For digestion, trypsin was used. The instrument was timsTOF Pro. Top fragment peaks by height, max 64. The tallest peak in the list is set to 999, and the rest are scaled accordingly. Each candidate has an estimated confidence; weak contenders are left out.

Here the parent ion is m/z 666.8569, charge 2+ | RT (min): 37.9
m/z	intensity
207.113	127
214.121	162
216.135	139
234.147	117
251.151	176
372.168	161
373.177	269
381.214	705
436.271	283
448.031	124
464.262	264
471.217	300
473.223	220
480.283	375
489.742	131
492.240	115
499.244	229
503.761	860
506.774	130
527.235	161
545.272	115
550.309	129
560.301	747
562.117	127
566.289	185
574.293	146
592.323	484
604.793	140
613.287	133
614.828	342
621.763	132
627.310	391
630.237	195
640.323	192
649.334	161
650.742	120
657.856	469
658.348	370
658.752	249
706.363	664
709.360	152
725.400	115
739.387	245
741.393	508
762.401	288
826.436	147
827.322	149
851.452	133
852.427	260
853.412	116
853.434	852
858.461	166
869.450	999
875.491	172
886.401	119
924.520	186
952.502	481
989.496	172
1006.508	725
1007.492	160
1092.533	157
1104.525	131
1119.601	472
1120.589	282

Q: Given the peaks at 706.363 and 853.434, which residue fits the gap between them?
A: The peaks are 147.071 apart, matching phenylalanine (F) with residue mass 147.068.

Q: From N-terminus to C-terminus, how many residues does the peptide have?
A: 11 residues.

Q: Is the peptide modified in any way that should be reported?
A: No reportable modification.

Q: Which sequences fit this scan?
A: NVLHQNFVFSK
Reliability: 99%
Alternatives: none

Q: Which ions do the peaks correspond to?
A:
* 234.15 = y2 +SK
* 381.21 = y3 +F
* 480.28 = y4 +V
* 741.39 = y6 +NF
* 869.45 = y7 +Q
* 1006.51 = y8 +H
* 503.76 = y8++
* 1119.60 = y9 +L
* 560.30 = y9++
* 214.12 = b2 +NV
* 464.26 = b4 +LH
* 592.32 = b5 +Q
* 706.36 = b6 +N
* 853.43 = b7 +F
* 952.50 = b8 +V
* 216.14 = y2-H2O
* 851.45 = y7-H2O
* 852.43 = y7-NH3
* 989.50 = y8-NH3
* 436.27 = a4
* 657.86 = precursor-H2O++
* 658.35 = precursor-NH3++
* 251.15 = LH internal
* 527.24 = HQNF internal

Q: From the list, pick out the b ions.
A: b2, b4, b5, b6, b7 and b8.

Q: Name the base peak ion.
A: m/z: 869.450 | Ion: y7 | Description: the last 7 residues (QNFVFSK), charge 1+

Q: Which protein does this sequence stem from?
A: Uncharacterized protein (EDS130_LOCUS34244, A0A815II64, Adineta ricciae), residues 204 to 214; it is shared, with other genes numbering 5.